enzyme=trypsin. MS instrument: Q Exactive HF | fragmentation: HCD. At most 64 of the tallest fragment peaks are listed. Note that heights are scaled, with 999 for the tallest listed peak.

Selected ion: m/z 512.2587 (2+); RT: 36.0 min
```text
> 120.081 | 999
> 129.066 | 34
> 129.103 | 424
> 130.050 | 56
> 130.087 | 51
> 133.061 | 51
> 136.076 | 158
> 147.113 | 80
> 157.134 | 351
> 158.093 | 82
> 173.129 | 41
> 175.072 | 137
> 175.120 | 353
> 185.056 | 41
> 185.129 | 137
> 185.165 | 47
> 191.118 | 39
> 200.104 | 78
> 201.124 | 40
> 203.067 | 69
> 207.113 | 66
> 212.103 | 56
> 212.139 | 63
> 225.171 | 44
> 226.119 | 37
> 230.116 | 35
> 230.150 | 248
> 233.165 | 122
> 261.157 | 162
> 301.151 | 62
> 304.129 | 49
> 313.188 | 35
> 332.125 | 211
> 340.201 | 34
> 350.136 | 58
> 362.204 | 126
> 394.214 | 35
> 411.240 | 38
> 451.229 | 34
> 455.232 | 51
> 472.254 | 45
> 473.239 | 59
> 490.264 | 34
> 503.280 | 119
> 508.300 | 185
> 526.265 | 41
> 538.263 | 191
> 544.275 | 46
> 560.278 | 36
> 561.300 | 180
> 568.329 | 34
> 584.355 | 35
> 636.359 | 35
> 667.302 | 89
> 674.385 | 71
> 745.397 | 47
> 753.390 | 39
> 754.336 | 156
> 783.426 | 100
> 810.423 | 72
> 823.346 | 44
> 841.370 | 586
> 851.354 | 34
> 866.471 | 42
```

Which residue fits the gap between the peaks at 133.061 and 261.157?
Gap: 128.096 | Match: lysine (K) | Residue mass: 128.095

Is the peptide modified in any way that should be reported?
The answer is no.

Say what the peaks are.
imm(F): 120.081
y1: 133.061
a2: 175.072
b2-H2O: 185.056
b2: 203.067
y2: 261.157
AQT internal: 301.151
LAQ internal: 313.188
b3-H2O: 332.125
b3: 350.136
y3: 362.204
y4-H2O: 472.254
y4-NH3: 473.239
y4: 490.264
y5-NH3: 544.275
y5: 561.300
y6: 674.385

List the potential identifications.
DSFLAQTKN 0.99

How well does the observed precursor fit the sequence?
Error in ppm: -0.4 (calculated m/z 512.2589).